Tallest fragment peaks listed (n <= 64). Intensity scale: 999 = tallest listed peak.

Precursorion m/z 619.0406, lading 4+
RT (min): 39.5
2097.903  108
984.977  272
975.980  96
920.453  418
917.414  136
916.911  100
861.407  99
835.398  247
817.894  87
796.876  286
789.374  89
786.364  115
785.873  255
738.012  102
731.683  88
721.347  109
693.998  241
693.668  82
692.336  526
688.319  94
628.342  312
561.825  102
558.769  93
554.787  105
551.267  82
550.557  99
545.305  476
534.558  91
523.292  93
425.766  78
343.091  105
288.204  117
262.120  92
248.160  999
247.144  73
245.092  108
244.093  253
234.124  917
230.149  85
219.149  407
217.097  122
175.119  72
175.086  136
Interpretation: NFDQEGLVEHC(+57.02)K(+114.04)LTHSTDTK
Confidence in the match: 99%
Not ruled out: none found
Molecular formula: C103H161N31O38S | Precursor mass error: -0.3 ppm | Intensity explained: 49% | Cleavages seen: 10 of 19 | Taxon: Mus musculus | Precursor neutral mass: 2472.133 Da | Order taken from the database: N1-F2, D3-Q4, G6-L7, H10-L13, S16-D18, T19-K20
Peaks accounted for: y2 248.160; y5 551.267; y6 688.319; y7 789.374; y11(2+) 721.347; y12(2+) 785.873; y13(2+) 835.398; y15(2+) 920.453; y16(2+) 984.977; y18(3+) 738.012; b2 262.120; y2-H2O 230.149; y16-H2O(2+) 975.980; b2-NH3 245.092; a2 234.124; int DQ 244.093

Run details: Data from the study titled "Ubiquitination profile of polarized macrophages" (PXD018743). Sampled organism(s): Mus musculus. Sample details: material: macrophages; treatment: vehicle (PBS); extract: K-ε-GG ubiquitin remnant peptide enrichment. Proteins were subjected to digestion with trypsin. Tandem mass spectra were obtained on Q Exactive by means of HCD fragmentation.